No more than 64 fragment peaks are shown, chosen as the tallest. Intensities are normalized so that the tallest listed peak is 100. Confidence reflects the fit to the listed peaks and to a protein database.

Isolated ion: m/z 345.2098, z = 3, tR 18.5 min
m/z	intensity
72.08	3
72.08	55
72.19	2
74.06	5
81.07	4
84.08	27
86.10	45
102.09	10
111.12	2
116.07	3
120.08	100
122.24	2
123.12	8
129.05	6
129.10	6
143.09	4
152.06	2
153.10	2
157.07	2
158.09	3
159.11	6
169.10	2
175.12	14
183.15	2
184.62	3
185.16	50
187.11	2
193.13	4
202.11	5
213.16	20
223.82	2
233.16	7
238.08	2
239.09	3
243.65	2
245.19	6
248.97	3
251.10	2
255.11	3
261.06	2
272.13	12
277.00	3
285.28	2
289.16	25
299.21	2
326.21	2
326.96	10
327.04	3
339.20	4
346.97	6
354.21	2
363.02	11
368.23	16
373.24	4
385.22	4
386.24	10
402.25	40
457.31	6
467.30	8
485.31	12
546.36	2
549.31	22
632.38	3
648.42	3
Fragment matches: 175.12 y1 +R, 289.16 y2 +N, 402.25 y3 +L, 549.31 y4 +F, 299.21 b3 +KGL, 386.24 b4 +S, 485.31 b5 +V, 632.38 b6 +F, 373.24 b7^2+ +L, 158.09 y1-NH3, 272.13 y2-NH3, 385.22 y3-NH3, 169.10 b2-NH3, 368.23 b4-H2O, 184.62 b4-H2O^2+, 467.30 b5-H2O, 457.31 a5, 339.20 precursor-H2O^3+, 159.11 SV-CO internal, 187.11 SV internal, 72.08 immonium V, 84.08 immonium K-NH3, 86.10 immonium L/I, 120.08 immonium F
Possible sequences:
#1 KGLSVFLNR [99%]
Mods: none; Mass error: -0.4 ppm; Explained intensity: 66%; Bonds covered: 6 of 8; Protein: Transmembrane glycoprotein NMB (GPNMB, Q14956); Location: 539-547; Species: Homo sapiens

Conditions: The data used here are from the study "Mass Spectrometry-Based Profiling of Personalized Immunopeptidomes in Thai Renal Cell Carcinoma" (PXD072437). Sample organism: Homo sapiens. The sample: material: kidney tumour tissue; clinical group: renal cell carcinoma; extract: HLA class I immunopeptides (W6/32 immunoprecipitation); fraction: 3. Take into account that no protease digestion was applied to these peptides. Instrument | Q Exactive HF.